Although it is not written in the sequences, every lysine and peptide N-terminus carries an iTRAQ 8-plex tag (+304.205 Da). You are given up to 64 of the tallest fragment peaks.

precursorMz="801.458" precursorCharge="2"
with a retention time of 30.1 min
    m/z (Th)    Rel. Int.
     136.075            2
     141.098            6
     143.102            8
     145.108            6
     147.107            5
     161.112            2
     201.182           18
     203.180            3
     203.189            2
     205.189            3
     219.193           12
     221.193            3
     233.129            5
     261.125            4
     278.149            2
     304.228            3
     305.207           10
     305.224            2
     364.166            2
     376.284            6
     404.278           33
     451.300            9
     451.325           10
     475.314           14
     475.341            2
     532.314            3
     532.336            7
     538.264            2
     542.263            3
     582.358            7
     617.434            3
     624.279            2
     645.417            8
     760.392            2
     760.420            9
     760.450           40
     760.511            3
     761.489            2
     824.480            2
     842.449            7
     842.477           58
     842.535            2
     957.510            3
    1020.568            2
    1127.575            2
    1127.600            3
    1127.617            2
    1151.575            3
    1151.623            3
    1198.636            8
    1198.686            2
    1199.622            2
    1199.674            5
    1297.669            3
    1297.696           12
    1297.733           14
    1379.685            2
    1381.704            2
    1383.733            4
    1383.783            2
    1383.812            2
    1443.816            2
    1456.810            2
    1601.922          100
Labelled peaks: [(451.33, "y1"), (582.36, "y2"), (842.48, "y4"), (957.51, "y5"), (1127.60, "y7"), (1198.64, "y8"), (404.28, "b1"), (475.31, "b2"), (532.34, "b3"), (645.42, "b4"), (760.45, "b5"), (1020.57, "b7"), (1151.62, "b8"), (376.28, "a1"), (617.43, "a4"), (1601.92, "prec"), (136.08, "Y immonium"), (305.21, "whole tag"), (1199.62, "y8+i")]
Match: VAGLDPYMK
Assignment confidence: 0.99
Mods: only the fixed ones; Monoisotopic mass: 1600.9108 Da; Source protein: Small ribosomal subunit protein uS13 (rps13, A0A097QTI0); Stretches of unproven order: P6-Y7

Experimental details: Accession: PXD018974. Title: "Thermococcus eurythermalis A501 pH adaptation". Sampled organism(s): Thermococcus eurythermalis. Protease: trypsin. Mass spectrometer: TripleTOF 5600.